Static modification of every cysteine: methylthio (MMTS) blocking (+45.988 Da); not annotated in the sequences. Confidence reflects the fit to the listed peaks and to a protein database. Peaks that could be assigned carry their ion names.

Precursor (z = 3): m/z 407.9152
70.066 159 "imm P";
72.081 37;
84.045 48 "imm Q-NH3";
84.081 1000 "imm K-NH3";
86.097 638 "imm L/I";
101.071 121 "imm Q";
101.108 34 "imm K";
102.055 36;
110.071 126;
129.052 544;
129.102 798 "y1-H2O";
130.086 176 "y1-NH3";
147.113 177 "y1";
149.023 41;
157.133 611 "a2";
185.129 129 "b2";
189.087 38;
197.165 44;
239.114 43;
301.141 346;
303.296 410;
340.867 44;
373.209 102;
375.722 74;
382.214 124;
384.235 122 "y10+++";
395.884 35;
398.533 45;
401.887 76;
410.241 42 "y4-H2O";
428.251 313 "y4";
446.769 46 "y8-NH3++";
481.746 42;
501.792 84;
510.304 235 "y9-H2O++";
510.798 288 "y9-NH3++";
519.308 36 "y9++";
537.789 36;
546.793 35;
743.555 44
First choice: ALQQKPKPPSK [90%]
Mods: none
Calculated monoisotopic mass: 1220.7241 Da
Precursor mass error: -0.3 ppm
Intensity explained: 67%
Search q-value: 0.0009
Source protein: Nuclear factor related to kappa-B-binding protein (Nfrkb, Q6PIJ4)
Residues: 674-684
Protein's organism: Mus musculus
Neutral mass: 1220.724 Da

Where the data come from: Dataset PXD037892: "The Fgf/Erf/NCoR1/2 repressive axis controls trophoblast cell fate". The sample material stems from Mus musculus. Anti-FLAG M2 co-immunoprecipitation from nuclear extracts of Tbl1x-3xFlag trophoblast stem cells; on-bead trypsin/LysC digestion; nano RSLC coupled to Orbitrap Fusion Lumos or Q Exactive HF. Experimental condition: strain: TSGFP trophoblast stem cell line; material: trophoblast stem cells; genotype: Tbl1x-3xFlag overexpression; treatment: PD0325901; dose: 3 µM; extract: anti-FLAG co-immunoprecipitation of nuclear extract, on-bead digest; method: Q Exactive HF. For digestion, trypsin was used. For these spectra the fragmentation method was HCD.